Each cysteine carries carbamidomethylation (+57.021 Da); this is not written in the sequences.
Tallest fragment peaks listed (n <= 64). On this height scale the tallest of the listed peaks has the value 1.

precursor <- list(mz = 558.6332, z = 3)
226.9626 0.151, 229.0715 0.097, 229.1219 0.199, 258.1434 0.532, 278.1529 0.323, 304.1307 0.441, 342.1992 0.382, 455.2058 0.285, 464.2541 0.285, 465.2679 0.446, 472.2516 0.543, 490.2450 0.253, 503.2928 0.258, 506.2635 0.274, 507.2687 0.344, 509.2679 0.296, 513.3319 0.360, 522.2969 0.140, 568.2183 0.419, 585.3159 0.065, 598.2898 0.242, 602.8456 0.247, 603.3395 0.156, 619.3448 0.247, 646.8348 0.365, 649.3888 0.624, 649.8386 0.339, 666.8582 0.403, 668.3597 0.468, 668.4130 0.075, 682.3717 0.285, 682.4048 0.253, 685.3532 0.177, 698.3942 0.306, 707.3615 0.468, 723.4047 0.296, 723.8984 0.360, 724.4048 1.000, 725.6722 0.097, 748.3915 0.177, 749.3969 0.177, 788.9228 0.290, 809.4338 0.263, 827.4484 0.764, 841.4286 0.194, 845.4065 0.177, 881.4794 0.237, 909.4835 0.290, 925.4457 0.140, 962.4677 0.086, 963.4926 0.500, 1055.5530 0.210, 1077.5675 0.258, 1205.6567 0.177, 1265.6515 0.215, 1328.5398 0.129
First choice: DLIEKLDVELVEMK
Est. probability: 90%
PTMs: none; Error: -10.7 ppm; Order not shown by the fragments: D1-L2, E4-L6, V11-E12, M13-K14
Fragment ions: {"b7": 827.4484, "y11²⁺": 666.8582, "b3": 342.1992, "y2": 278.1529, "y12²⁺": 723.4047, "b8-NH3": 909.4835, "y4": 506.2635, "b7-H2O": 809.4338, "y5": 619.3448, "b9": 1055.5530, "b2": 229.1219, "y6": 748.3915, "y8": 962.4677}

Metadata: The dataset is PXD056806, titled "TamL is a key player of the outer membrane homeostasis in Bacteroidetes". Taxonomy: Flavobacterium johnsoniae. Outer membrane or OMV proteins digested by FASP with trypsin; nanoLC (C18 Aurora 25 cm, 60 min gradient) on timsTOF Pro with DDA-PASEF. Sample details: medium: CYE medium. The peptides result from digestion with trypsin. Spectra from timsTOF Pro.